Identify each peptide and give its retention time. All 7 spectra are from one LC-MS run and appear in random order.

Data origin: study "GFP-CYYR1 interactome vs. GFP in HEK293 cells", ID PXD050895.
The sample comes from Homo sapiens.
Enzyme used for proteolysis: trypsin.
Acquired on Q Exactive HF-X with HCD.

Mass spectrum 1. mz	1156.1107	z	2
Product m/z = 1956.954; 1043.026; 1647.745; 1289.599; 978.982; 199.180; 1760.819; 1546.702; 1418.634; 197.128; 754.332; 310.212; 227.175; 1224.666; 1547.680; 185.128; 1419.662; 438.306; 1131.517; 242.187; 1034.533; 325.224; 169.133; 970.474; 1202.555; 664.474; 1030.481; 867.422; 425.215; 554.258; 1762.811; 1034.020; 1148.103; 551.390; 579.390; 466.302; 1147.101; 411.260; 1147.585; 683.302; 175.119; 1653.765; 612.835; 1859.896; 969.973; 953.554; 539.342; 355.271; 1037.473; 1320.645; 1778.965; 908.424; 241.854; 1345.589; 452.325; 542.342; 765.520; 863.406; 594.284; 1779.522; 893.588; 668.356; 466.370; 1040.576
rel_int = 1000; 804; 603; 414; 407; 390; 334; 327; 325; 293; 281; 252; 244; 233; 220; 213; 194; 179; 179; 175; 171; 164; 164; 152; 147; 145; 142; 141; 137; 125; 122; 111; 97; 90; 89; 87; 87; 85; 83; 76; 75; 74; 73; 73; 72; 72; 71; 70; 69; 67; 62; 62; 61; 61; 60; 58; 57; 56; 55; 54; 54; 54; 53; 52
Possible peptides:
  IIKPVLTQESATYIAEEYSR (high)
Peak identities: 169.13 = int. PV-CO | 175.12 = y1 | 185.13 = int. IA | 197.13 = int. PV | 199.18 = a2 | 227.18 = b2 | 242.19 = int. IK | 310.21 = int. PVL | 325.22 = int. KPV | 355.27 = b3 | 411.26 = int. PVLT | 425.22 = y3 | 438.31 = int. IKPV | 452.33 = b4 | 551.39 = b5 | 554.26 = y4 | 664.47 = b6 | 668.36 = int. PVLTQE | 683.30 = y5 | 754.33 = y6 | 765.52 = b7 | 867.42 = y7 | 893.59 = b8 | 969.97 = y17-H2O++ | 970.47 = y17-NH3++ | 978.98 = y17++ | 1030.48 = y8 | 1034.02 = y18-H2O++ | 1034.53 = y18-NH3++ | 1043.03 = y18++ | 1131.52 = y9 | 1147.10 = p-H2O++ | 1147.59 = p-NH3++ | 1202.56 = y10 | 1289.60 = y11 | 1418.63 = y12 | 1546.70 = y13 | 1647.75 = y14 | 1760.82 = y15 | 1859.90 = y16 | 1956.95 = y17
Elution time: 65.4 minutes

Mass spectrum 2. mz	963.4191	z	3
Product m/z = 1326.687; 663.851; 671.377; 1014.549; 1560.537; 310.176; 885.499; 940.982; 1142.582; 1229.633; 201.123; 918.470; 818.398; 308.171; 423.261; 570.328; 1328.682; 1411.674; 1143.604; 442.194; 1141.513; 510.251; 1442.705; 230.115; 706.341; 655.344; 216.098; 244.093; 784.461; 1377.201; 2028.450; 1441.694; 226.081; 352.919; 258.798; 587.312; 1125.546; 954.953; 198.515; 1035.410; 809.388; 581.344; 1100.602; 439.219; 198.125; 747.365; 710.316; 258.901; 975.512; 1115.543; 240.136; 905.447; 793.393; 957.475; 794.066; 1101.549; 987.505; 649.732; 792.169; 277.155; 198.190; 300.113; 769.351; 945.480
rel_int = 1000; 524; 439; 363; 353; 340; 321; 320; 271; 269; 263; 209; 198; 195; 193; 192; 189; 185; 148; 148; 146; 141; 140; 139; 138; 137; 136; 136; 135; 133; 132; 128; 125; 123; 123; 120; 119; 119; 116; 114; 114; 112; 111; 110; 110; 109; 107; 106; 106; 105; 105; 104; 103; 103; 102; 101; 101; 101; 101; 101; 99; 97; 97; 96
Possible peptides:
  LGHMACMVENECEDPSQETITFLYK (fairly high)
Peak identities: 216.10 = int. SQ | 226.08 = int. EN-H2O | 244.09 = int. EN | 277.16 = y4-NH3++ | 308.17 = b3 | 310.18 = y2 | 423.26 = y3 | 439.22 = b4 | 442.19 = int. PSQE | 510.25 = b5 | 570.33 = y4 | 655.34 = y11-NH3++ | 663.85 = y11++ | 671.38 = y5 | 784.46 = y6 | 885.50 = y7 | 1014.55 = y8 | 1229.63 = y10 | 1326.69 = y11
Elution time: 76.5 minutes

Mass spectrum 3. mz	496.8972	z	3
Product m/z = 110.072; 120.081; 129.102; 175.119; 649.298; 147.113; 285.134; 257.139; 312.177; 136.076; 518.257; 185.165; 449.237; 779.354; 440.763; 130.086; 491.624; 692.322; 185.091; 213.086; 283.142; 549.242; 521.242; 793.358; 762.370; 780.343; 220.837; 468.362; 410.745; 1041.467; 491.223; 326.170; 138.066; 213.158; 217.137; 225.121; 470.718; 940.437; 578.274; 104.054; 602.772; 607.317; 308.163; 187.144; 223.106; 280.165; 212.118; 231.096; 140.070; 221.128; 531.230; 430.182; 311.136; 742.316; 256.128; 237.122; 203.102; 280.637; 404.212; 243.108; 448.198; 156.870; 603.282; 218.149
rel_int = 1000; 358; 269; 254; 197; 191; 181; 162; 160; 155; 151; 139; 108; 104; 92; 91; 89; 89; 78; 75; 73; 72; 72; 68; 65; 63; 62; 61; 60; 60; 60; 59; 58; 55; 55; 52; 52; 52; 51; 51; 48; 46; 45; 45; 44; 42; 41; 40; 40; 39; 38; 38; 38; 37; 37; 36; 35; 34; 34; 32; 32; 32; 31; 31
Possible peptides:
  HFYTFTNEHHR (high)
Peak identities: 110.07 = immonium H | 120.08 = immonium F | 136.08 = immonium Y | 175.12 = y1 | 225.12 = y3++ | 257.14 = a2 | 280.64 = y4-H2O++ | 283.14 = int. FY-CO | 285.13 = b2 | 311.14 = int. FY | 312.18 = y2 | 430.18 = b3-H2O | 448.20 = b3 | 449.24 = y3 | 470.72 = y7++ | 491.22 = p-NH3+++ | 521.24 = y8++ | 531.23 = b4-H2O | 549.24 = b4 | 578.27 = y4 | 602.77 = y9++ | 692.32 = y5 | 779.35 = b6-H2O | 793.36 = y6 | 940.44 = y7 | 1041.47 = y8
Elution time: 22.8 minutes

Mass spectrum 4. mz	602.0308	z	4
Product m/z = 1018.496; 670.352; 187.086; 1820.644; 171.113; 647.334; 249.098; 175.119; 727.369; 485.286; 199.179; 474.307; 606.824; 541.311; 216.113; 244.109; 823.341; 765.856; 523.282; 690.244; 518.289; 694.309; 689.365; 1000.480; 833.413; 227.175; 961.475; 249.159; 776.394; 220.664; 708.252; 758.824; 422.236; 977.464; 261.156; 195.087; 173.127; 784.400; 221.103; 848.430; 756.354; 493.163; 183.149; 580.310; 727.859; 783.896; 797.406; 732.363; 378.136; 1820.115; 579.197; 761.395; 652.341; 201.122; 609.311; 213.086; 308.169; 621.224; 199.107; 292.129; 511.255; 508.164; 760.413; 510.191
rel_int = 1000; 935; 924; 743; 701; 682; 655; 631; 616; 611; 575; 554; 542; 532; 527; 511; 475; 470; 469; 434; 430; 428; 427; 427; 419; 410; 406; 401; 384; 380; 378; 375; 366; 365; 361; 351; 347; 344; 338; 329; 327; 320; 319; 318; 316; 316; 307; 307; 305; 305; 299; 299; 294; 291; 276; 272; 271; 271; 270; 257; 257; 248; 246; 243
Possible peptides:
  [Gln->pyro-Glu]-QHEDQSMIGHLQEELEEKNK (high)
Peak identities: 221.10 = a2 | 249.10 = b2 | 261.16 = y2 | 308.17 = int. IGH | 378.14 = b3 | 493.16 = b4 | 510.19 = int. HEDQ | 518.29 = y4 | 621.22 = b5 | 647.33 = y5 | 690.24 = b6-H2O | 694.31 = b12++ | 708.25 = b6 | 727.37 = y12++ | 758.82 = b13++ | 760.41 = y6 | 783.90 = y13++ | 784.40 = y13++ 13C | 823.34 = b14++ | 1000.48 = y8-H2O | 1018.50 = y8
Elution time: 57.6 minutes

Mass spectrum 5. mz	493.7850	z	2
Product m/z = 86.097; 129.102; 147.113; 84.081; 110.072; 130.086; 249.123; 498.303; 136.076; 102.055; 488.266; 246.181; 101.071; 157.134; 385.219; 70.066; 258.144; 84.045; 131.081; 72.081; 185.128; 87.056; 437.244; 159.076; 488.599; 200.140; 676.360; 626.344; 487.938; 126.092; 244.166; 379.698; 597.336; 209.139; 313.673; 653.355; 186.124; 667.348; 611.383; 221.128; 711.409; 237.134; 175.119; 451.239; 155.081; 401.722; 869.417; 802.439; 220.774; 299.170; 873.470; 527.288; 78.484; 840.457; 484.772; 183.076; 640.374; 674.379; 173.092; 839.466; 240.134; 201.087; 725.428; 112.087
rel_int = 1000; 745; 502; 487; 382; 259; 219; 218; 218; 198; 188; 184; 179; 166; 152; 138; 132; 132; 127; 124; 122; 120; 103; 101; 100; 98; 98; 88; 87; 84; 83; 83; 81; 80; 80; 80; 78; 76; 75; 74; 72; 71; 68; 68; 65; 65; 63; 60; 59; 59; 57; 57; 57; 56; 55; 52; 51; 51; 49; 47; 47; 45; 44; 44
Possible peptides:
  LAQIREEK (high)
Peak identities: 84.05 = immonium E-H2O | 84.08 = immonium K-NH3 | 86.10 = immonium L/I | 101.07 = immonium Q | 102.06 = immonium E | 112.09 = immonium R-NH3 | 129.10 = y1-H2O | 130.09 = y1-NH3 | 147.11 = y1 | 157.13 = a2 | 185.13 = b2 | 258.14 = y2-H2O | 401.72 = y6++ | 437.24 = y7++ | 484.77 = p-H2O++ | 527.29 = int. QIRE | 674.38 = y5 | 711.41 = b6 | 802.44 = y6 | 840.46 = b7 | 873.47 = y7
Elution time: 19.9 minutes

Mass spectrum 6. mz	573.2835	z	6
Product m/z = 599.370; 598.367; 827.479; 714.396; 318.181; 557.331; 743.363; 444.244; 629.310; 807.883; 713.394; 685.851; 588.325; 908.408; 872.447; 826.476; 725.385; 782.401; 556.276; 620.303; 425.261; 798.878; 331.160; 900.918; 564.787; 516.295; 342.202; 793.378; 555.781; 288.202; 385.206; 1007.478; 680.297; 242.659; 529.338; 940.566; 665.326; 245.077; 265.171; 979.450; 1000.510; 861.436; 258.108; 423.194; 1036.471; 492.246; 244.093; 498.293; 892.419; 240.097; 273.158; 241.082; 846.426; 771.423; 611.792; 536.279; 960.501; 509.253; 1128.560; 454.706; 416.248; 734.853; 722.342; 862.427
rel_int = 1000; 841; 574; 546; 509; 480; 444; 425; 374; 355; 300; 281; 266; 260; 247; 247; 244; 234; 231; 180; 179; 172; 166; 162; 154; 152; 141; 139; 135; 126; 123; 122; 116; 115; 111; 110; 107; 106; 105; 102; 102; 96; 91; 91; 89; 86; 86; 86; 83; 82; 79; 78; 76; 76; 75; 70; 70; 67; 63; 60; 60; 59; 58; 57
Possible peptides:
  SKDILVDLGHLEGADAGEEDLEQQFHYHLR (high)
Peak identities: 240.10 = int. EQ-H2O | 244.09 = int. GAD | 245.08 = int. ED | 258.11 = int. EQ | 288.20 = y2 | 331.16 = b3 | 342.20 = int. DIL | 385.21 = int. VDLG | 416.25 = a4 | 425.26 = y3 | 444.24 = b4 | 492.25 = y7-NH3++ | 556.28 = y8-NH3++ | 557.33 = b5 | 564.79 = y8++ | 588.33 = y4 | 620.30 = y9-H2O++ | 629.31 = y9++ | 685.85 = y10++ | 725.39 = y5 | 734.85 = y11-NH3++ | 743.36 = y11++ | 771.42 = b7 | 782.40 = b15++ | 798.88 = y12-H2O++ | 807.88 = y12++ | 846.43 = b17++ | 872.45 = y6 | 900.92 = y14++ | 1000.51 = y7 | 1128.56 = y8
Elution time: 72.8 minutes

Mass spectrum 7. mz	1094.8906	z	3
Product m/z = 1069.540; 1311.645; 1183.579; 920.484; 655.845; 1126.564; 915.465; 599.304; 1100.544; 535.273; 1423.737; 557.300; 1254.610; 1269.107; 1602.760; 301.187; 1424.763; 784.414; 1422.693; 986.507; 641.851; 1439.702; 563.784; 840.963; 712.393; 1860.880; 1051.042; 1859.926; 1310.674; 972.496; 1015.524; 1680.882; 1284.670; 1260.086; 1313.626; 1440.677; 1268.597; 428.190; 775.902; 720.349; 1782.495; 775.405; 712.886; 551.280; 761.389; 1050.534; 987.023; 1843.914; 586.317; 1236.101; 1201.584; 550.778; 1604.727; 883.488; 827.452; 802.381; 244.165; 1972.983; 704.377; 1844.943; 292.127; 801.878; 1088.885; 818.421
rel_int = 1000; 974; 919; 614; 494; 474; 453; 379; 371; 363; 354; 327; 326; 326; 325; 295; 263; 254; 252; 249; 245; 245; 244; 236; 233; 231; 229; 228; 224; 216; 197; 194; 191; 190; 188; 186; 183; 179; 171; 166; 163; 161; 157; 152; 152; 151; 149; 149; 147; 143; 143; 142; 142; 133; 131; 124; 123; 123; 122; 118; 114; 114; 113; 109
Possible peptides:
  RKELEQVCNPIISGLYQGAGGPGPGGFGAQGPK (high)
Peak identities: 244.17 = y2 | 292.13 = int. YQ | 301.19 = y3 | 535.27 = y12++ | 550.78 = b9++ | 551.28 = b9++ 13C | 557.30 = y6 | 563.78 = y13++ | 599.30 = b10++ | 655.85 = b11++ | 704.38 = y7 | 712.39 = b12++ | 720.35 = y17++ | 761.39 = y8 | 775.41 = b14-H2O++ | 775.90 = b14-NH3++ | 784.41 = b14++ | 801.88 = y18++ | 802.38 = y18++ 13C | 818.42 = y9 | 840.96 = b15++ | 883.49 = b7 | 915.47 = y10 | 972.50 = y11 | 986.51 = b8 | 1050.53 = b19++ | 1051.04 = b19++ 13C | 1069.54 = y12 | 1088.89 = p-H2O+++ | 1100.54 = b9 | 1126.56 = y13 | 1183.58 = y14 | 1254.61 = y15 | 1310.67 = b11 | 1311.65 = y16 | 1422.69 = y17-NH3 | 1439.70 = y17 | 1602.76 = y18 | 1680.88 = b15 | 1859.93 = y21 | 1972.98 = y22
Elution time: 70.3 minutes